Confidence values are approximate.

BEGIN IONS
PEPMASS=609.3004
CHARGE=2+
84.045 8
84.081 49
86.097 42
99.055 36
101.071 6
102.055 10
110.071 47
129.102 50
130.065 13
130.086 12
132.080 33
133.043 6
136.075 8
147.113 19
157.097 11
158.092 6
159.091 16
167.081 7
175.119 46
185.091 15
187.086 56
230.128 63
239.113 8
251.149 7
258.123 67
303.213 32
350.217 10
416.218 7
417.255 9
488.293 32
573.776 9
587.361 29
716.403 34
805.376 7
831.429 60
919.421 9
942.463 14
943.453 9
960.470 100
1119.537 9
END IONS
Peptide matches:
1. AWEDEVANKR | confident, 99%
Calculated mass: 1216.5836 Da
Mass error: +2.1 ppm
Bond coverage: 9 of 9
Residues the ladder does not order: none
Fragment matches: imm. E-H2O at 84.045, imm. K-NH3 at 84.081, imm. E at 102.055, y1-NH3 at 158.092, imm. W at 159.091, y1 at 175.119, a2 at 230.128, b2 at 258.123, y2 at 303.213, y7++ at 416.218, y3 at 417.255, y4 at 488.293, y9++ at 573.776, y5 at 587.361, y6 at 716.403, y7 at 831.429, y8-H2O at 942.463, y8-NH3 at 943.453, y8 at 960.470

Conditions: Organisms in this study: Aedes aegypti and Dengue virus. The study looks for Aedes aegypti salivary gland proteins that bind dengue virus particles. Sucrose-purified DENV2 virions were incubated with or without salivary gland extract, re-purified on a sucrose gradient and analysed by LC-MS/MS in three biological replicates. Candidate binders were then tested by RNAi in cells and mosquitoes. Enzyme: trypsin.